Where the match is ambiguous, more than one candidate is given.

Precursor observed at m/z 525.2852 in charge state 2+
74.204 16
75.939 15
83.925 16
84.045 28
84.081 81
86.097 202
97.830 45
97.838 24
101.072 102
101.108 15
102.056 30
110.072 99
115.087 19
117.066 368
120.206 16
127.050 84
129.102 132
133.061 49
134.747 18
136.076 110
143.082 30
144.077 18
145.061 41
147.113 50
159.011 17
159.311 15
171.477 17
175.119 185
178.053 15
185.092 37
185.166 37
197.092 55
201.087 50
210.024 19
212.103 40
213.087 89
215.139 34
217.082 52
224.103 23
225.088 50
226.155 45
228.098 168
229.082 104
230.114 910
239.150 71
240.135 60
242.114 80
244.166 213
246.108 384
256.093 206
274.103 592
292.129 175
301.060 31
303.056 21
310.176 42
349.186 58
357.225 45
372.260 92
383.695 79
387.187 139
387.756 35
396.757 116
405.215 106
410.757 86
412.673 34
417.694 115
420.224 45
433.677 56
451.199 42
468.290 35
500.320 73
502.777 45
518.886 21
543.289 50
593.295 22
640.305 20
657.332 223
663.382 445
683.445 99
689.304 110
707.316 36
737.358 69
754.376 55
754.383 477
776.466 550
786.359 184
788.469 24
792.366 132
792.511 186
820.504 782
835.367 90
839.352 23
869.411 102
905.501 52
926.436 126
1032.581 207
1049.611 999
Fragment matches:
* 147.113 = y1+ +K
* 244.166 = y2+ +P
* 372.260 = y3+ +K
* 500.320 = y4+ +Q
* 663.382 = y5+ +Y
* 776.466 = y6+ +I
* 905.501 = y7+ +E
* 145.061 = b1+ +(cam)-S
* 274.103 = b2+ +E
* 387.187 = b3+ +I
* 129.102 = y1-H2O+
* 226.155 = y2-H2O+
* 256.093 = b2-H2O+
* 117.066 = a1+
* 246.108 = a2+
* 405.215 = int. IYQ
* 420.224 = int. YQK
* 84.045 = Imm-E-H2O
* 84.081 = Imm-K-NH3
* 86.097 = Imm-L/I
* 101.072 = Imm-Q
* 101.108 = Imm-K
* 102.056 = Imm-E
* 136.076 = Imm-Y
Ranked matches:
#1 (cam)-SEIYQKPK	0.60
#2 SE(cam)IYQKPK	0.20
#3 anything else	0.20
Protein: prolyl oligopeptidase (SAMN05444388_101632, A0A1M5GZK3)
Taxon: Flavobacterium johnsoniae

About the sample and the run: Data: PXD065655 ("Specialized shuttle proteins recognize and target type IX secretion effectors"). Sample species: Flavobacterium johnsoniae. Sample conditions: strain: CJ1827 (streptomycin-resistant derivative of ATCC 17061); material: cell lysate; medium: Casitone Yeast Extract (CYE); extract: anti-GFP co-immunoprecipitation after DSSO cross-linking. Digestion of the proteins employed trypsin. Spectra were acquired on Q Exactive Plus. The peak lists were processed by MaxQuant, which moves fragments of known charge to their 1+ m/z.